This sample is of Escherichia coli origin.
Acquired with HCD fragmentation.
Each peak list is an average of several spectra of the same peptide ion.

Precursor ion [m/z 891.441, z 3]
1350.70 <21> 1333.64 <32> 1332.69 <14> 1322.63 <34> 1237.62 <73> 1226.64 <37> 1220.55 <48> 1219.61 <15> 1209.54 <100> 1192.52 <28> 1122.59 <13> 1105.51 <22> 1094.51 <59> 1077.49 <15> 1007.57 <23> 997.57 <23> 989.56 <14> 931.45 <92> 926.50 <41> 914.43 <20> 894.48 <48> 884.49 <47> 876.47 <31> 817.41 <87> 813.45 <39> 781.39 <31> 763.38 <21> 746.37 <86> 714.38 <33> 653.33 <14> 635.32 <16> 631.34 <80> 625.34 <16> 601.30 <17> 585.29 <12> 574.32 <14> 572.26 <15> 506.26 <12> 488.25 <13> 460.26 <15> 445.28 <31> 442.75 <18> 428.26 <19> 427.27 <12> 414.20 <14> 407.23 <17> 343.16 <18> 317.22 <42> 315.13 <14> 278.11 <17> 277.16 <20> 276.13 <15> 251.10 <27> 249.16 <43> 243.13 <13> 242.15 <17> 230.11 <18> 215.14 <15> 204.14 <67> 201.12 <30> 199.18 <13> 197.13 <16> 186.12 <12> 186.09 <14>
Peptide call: YLGTAFQLIDDLLDYNADGEQLGK, probability 99%
Mods: none
Calculated monoisotopic mass: 2671.3017 Da
Matched intensity: 71%
Backbone bonds with an ion: 19 of 23
Stretches of unproven order: Y1-L2, G3-A5, G23-K24
Fragment matches: 204.14 y(2)+, 317.22 y(3)+, 445.28 y(4)+, 574.32 y(5)+, 631.34 y(6)+, 746.37 y(7)+, 817.41 y(8)+, 931.45 y(9)+, 1094.51 y(10)+, 1209.54 y(11)+, 1322.63 y(12)+, 277.16 b(2)+, 506.26 b(5)+, 653.33 b(6)+, 781.39 b(7)+, 894.48 b(8)+, 1007.57 b(9)+, 1122.59 b(10)+, 1237.62 b(11)+, 1350.70 b(12)+, 186.12 y(2)-H2O+, 427.27 y(4)-H2O+, 428.26 y(4)-NH3+, 914.43 y(9)-NH3+, 1077.49 y(10)-NH3+, 1192.52 y(11)-NH3+, 488.25 b(5)-H2O+, 635.32 b(6)-H2O+, 763.38 b(7)-H2O+, 876.47 b(8)-H2O+, 989.56 b(9)-H2O+, 1219.61 b(11)-H2O+, 1332.69 b(12)-H2O+, 249.16 a(2)+, 625.34 a(6)+, 186.09 internal NA, 230.11 internal GTA, 242.15 internal QL, 276.13 internal FQ, 278.11 internal YN, 315.13 internal GEQ, 460.26 internal AFQL